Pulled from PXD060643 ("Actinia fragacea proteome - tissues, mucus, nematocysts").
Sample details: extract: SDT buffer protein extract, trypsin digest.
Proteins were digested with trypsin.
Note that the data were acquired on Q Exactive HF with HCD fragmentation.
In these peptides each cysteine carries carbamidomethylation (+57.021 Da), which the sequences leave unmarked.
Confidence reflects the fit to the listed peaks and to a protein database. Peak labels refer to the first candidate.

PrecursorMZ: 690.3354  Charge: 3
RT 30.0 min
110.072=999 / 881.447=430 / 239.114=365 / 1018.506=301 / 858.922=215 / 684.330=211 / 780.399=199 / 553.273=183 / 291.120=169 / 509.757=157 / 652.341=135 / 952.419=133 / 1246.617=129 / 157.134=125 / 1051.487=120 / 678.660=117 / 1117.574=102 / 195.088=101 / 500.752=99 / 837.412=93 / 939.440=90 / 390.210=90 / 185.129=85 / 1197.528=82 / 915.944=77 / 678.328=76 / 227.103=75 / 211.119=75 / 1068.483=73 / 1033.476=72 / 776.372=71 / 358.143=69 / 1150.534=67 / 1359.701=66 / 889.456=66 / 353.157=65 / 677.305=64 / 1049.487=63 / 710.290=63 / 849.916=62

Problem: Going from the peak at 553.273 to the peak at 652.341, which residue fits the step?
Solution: Difference 99.068, in line with valine (V) (residue mass 99.068).

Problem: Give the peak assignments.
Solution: 110.072: H immonium, 211.119: a2+, 227.103: internal PE, 239.114: b2+, 353.157: b3+, 358.143: internal PEM, 390.210: y4+, 500.752: y9-H2O++, 509.757: y9++, 553.273: y5+, 652.341: y6+, 684.330: p-H2O+++, 710.290: b6+, 780.399: y7+, 849.916: y15-H2O++, 858.922: y15++, 881.447: y8+, 915.944: y16++, 952.419: b8+, 1018.506: y9+, 1033.476: b9-H2O+, 1051.487: b9+, 1117.574: y10+, 1246.617: y11+, 1359.701: y12+

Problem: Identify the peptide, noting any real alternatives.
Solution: HTNPEMLEVHTQVYGTGR
Estimated probability: 99%

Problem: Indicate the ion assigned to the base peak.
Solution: m/z 110.072 = H immonium; the immonium ion of histidine.